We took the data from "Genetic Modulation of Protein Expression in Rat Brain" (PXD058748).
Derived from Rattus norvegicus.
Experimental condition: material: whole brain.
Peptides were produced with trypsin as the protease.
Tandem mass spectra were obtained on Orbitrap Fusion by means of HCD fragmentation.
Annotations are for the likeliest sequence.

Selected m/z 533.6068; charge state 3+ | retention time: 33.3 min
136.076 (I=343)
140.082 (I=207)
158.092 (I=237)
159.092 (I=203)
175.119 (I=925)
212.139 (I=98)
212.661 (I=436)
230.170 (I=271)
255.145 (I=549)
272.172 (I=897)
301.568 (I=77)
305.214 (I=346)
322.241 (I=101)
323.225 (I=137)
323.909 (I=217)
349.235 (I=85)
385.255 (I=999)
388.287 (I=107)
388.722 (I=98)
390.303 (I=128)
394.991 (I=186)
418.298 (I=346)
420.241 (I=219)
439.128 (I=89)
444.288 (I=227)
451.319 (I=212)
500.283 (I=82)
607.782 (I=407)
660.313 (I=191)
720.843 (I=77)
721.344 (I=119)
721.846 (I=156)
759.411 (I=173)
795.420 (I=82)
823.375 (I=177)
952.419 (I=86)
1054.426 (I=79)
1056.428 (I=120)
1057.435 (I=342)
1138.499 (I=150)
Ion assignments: 136.076: imm. Y, 158.092: y1-17, 159.092: imm. W, 175.119: y1, 255.145: y2-17, 272.172: y2, 305.214: cleaved tag, 385.255: y3, 388.722: b3^2, 439.128: int. YC[+57.0215]D, 500.283: y4, 607.782: b6^2, 660.313: y5, 759.411: b3-17, 823.375: y6, 952.419: y7, 1138.499: y8
Potential peptides:
#1 [+304.2071]-RWEYC[+57.0215]DIPR: 99%
Modified residues: a TMTpro tag on the N-terminus and carbamidomethylation on C5 | Formula: C65[13C]7H108N18[15N]2O19S | Monoisotopic mass: 1597.7996 Da | Precursor error: -0.6 ppm | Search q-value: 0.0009 | Protein match: Plasminogen (Plg, Q01177) | Protein positions: 253-261 | Organism: Rattus norvegicus | Residues the ladder does not order: none